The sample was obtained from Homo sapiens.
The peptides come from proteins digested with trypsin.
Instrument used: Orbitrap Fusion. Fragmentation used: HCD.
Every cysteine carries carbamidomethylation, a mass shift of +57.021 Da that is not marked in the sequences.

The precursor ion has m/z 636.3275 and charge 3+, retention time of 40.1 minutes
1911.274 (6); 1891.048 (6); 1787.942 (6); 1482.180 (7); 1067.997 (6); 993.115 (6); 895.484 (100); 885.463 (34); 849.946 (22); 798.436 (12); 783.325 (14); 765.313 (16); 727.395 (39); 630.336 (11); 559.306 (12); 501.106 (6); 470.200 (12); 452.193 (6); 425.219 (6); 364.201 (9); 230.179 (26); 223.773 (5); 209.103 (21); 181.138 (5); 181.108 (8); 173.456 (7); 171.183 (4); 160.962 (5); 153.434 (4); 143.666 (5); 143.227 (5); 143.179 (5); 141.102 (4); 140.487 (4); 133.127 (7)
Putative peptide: HASSSPESPK[+4.0251]PAPAPGSHR[+6.0201] (0.99)
Formula: C74[13C]6H121[2H]4N27O27
Monoisotopic mass: 1905.9691 Da
Share of listed intensity explained: 77%
Cleavages seen: 10 of 18
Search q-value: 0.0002
Protein's organism: Homo sapiens
Stretches of unproven order: P6-S8, P9-K10, P15-H18
Peak identities: 895.484: y9, 727.395: y7, 885.463: y18^2, 230.179: int(PK[+4.0251]), 849.946: y17^2, 209.103: b2, 765.313: b8-18, 783.325: b8, 798.436: y8, 470.200: b5, 559.306: y5, 630.336: y6, 364.201: y7^2, 181.108: a2, 452.193: b5-18, 181.138: y1